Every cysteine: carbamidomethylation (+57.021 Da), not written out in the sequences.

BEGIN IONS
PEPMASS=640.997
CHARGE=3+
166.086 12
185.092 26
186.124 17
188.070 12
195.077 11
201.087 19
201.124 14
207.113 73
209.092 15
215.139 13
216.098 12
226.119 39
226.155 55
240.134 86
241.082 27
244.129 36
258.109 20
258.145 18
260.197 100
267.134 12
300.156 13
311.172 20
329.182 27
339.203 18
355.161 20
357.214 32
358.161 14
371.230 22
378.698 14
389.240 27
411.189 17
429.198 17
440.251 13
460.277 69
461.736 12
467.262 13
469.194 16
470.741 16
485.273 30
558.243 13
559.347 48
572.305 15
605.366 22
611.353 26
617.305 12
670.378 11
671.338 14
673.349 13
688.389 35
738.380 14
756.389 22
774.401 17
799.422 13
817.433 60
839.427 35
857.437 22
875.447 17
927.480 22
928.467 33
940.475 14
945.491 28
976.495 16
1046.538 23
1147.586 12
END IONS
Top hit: DKIQSTTTTQEEVAEKL, probability 0.99
Modified residues: none
Calculated monoisotopic mass: 1919.9688 Da
Share of listed intensity explained: 69%
Backbone bonds with an ion: 14 of 16
Taxon: Caenorhabditis elegans
Fragment assignments: 201.087 is internal-AE; 216.098 is internal-QS; 226.119 is b2-H2O; 240.134 is internal-EK-H2O; 244.129 is b2; 258.109 is internal-QE; 258.145 is internal-EK; 260.197 is y2; 300.156 is internal-EVA; 311.172 is internal-IQS-H2O; 329.182 is internal-IQS; 339.203 is b3-H2O; 357.214 is b3; 358.161 is internal-EEV; 371.230 is y3-H2O; 378.698 is b7-H2O++; 389.240 is y3; 429.198 is internal-EEVA; 460.277 is y4; 467.262 is b4-H2O; 485.273 is b4; 559.347 is y5; 572.305 is b5; 617.305 is b11++; 670.378 is y6-H2O; 673.349 is b6; 688.389 is y6; 756.389 is b7-H2O; 774.401 is b7; 799.422 is y7-H2O; 817.433 is y7; 839.427 is y15++; 857.437 is b8-H2O; 875.447 is b8; 927.480 is y8-H2O; 928.467 is y8-NH3; 945.491 is y8; 976.495 is b9; 1046.538 is y9; 1147.586 is y10

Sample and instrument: Sample: Caenorhabditis elegans. Sample conditions: strain: syp-4::ha(ie29); gfp::cosa-1(meIs8); genotype: HA-tagged SYP-4, GFP-tagged COSA-1; material: meiotic nuclei from germline; time: young adult (48 hours after L1); medium: peptone-enriched nematode growth medium with E. coli OP50; treatment: bait: anti-HA antibody (SYP-4::HA); extract: anti-HA immunoprecipitation, in-gel digestion. Digest: chymotrypsin.